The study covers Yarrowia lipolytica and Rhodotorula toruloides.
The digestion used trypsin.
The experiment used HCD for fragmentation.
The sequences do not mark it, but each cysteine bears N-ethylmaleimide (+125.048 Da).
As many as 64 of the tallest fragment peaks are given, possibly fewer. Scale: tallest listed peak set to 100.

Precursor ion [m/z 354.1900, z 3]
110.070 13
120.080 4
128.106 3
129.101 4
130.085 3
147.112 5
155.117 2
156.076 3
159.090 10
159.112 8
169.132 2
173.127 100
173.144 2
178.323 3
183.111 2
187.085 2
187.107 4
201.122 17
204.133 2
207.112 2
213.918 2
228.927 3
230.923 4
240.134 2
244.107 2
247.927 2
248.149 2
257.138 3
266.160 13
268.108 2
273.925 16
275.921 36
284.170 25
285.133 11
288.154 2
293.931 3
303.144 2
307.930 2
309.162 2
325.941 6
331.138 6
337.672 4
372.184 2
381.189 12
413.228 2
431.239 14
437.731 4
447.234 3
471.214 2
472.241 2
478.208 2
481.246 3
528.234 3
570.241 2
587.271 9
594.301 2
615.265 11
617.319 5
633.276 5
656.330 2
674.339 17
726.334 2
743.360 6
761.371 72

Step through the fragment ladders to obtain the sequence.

For the precursor at m/z 354.1900 in charge state 3+, the neutral mass is 1059.548 Da.

y series, read from the C-terminus, starting from water plus a proton (19.018):
y1 147.112: +128.094 = K
y2 284.170: +137.058 = H
y3 431.239: +147.069 = F
y4 617.319: +186.080 = W
y5 674.339: +57.020 = G
y6 761.371: +87.032 = S
Mass difference, last y ion to MH+: 299.18 = a gap, left open

What the steps support is <gap 299.18>SGWFHK; they leave the rest open.

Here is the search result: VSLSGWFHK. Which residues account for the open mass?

VSL weighs 299.185, for the gap of 299.18.
Whole peptide: calculated 1059.550 Da, measured 1059.548.

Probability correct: 99%
Marked peaks:
173.127  SL-CO internal
761.371  y6
284.170  y2
674.339  y5
201.122  SL internal
431.239  y3
110.070  immonium H
266.160  y2-H2O
381.189  y6(2+)
285.133  FH internal
159.090  immonium W
159.112  a2
743.360  y6-H2O
331.138  SGW internal
617.319  y4
147.112  y1
437.731  y7(2+)
120.080  immonium F
337.672  y5(2+)
187.107  b2
129.101  y1-H2O
481.246  y8(2+)
528.234  GWFH internal
130.085  y1-NH3
257.138  FH-CO internal
244.107  GW internal
472.241  y8-H2O(2+)
372.184  y6-H2O(2+)
183.111  SL-H2O internal
478.208  SGWF internal
413.228  y3-H2O
309.162  y4(2+)
288.154  SLS internal
471.214  WFH internal